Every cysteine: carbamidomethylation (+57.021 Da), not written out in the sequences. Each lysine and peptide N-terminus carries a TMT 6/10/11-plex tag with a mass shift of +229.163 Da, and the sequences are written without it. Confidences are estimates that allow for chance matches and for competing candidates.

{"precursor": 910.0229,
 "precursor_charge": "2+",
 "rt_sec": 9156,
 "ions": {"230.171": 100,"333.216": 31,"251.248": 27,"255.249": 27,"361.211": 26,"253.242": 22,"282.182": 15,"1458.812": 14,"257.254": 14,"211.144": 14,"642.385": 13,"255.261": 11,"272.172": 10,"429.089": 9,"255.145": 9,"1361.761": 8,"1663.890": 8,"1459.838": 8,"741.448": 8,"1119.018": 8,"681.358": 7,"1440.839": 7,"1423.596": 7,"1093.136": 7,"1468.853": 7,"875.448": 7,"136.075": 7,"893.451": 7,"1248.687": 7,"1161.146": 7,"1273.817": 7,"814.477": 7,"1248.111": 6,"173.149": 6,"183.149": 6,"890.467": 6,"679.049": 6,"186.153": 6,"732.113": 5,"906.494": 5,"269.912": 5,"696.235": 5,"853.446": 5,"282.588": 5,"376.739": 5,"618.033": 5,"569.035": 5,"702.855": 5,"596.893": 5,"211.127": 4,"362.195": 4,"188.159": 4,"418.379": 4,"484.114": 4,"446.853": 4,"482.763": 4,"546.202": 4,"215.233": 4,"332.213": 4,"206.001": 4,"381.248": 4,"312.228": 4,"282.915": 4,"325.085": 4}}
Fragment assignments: [(272.172, "y(2)"), (814.477, "y(8)"), (1248.687, "y(12)"), (1361.761, "y(13)"), (1458.812, "y(14)"), (361.211, "b(1)"), (642.385, "b(4)"), (741.448, "b(5)"), (255.145, "y(2)-NH3"), (1440.839, "y(14)-H2O"), (333.216, "a(1)"), (282.182, "PLA internal"), (381.248, "PLAV internal"), (136.075, "imm. Y"), (230.171, "cleaved tag")]
Ranking:
1. MPLAVYTSTGLALPR [0.99]
Precursor error: +2.0 ppm
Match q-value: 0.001
Precursor neutral mass: 1818.031 Da
Order not shown by the fragments: Y6-T7, S8-L13, P14-R15

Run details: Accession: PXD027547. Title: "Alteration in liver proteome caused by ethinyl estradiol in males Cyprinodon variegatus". Species sampled: Cyprinodon variegatus. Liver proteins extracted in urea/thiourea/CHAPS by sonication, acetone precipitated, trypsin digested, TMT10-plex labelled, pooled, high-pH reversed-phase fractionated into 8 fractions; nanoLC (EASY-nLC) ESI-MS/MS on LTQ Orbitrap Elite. The protein sample was treated with trypsin for digestion. The instrument was LTQ Orbitrap Elite.